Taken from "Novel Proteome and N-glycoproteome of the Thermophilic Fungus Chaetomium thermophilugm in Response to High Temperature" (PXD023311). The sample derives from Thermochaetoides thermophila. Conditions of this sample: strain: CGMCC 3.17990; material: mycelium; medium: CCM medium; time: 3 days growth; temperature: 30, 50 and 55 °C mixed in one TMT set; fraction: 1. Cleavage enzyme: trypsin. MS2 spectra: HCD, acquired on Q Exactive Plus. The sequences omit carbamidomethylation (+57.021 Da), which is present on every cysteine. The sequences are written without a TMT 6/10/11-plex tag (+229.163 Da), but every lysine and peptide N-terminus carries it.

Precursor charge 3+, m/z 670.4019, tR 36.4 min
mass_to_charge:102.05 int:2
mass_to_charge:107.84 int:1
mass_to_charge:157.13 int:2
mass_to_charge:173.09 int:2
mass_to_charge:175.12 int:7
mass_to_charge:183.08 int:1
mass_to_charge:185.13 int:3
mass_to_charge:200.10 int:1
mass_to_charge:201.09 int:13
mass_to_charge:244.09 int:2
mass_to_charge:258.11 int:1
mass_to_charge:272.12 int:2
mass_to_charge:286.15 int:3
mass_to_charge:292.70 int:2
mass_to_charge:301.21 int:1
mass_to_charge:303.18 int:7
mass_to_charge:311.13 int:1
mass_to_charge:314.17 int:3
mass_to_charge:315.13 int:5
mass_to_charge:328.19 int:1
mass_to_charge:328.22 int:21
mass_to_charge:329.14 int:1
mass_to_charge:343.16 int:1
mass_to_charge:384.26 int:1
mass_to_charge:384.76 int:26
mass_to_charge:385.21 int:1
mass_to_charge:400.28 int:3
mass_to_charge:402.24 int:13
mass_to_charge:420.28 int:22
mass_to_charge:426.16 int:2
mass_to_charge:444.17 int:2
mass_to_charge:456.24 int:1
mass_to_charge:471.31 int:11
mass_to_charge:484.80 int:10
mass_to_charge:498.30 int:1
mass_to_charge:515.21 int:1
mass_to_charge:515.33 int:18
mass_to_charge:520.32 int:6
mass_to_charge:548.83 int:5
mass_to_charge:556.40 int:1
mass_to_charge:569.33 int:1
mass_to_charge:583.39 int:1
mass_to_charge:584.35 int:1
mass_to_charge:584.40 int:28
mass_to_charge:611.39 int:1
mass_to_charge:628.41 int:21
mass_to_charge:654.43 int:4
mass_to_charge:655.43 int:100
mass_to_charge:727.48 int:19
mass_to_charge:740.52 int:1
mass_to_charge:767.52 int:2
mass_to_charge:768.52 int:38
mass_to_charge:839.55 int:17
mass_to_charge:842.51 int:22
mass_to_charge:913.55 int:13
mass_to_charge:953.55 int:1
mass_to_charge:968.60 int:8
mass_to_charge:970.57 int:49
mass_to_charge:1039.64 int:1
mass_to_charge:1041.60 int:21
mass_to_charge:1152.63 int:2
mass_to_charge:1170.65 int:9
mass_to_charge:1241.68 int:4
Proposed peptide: AVAIALAEAGADVLLVQR, 99%
Elemental formula: C87[13C]4H158N23[15N]O26; Theoretical neutral mass: 2008.1884 Da; Intensity explained: 81%; Cleavages seen: 17 of 17; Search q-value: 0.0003; Species: Chaetomium thermophilum; Measured neutral mass: 2008.184 Da
Labelled peaks: 102.05 Imm-E, 157.13 int. AI-CO, 173.09 int. AE-CO, 175.12 y1, 183.08 int. AE-H2O, 185.13 int. AI, 200.10 int. AGA, 201.09 int. AE, 244.09 int. GAD, 258.11 int. EAG, 272.12 int. AEA, 286.15 y2-NH3, 301.21 b1, 303.18 y2, 314.17 int. LAE, 315.13 int. AGAD, 328.19 int. DVL, 329.14 int. AEAG, 343.16 int. GADV, 385.21 y3-NH3, 400.28 b2, 402.24 y3, 471.31 b3, 498.30 y4-NH3, 515.33 y4, 556.40 a4, 584.40 b4, 611.39 y5-NH3, 628.41 y5, 655.43 b5, 727.48 y6, 740.52 a6, 768.52 b6, 839.55 b7, 842.51 y7, 913.55 y8, 953.55 y9-NH3, 968.60 b8, 970.57 y9, 1039.64 b9, 1041.60 y10, 1152.63 y11-H2O, 1170.65 y11, 1241.68 y12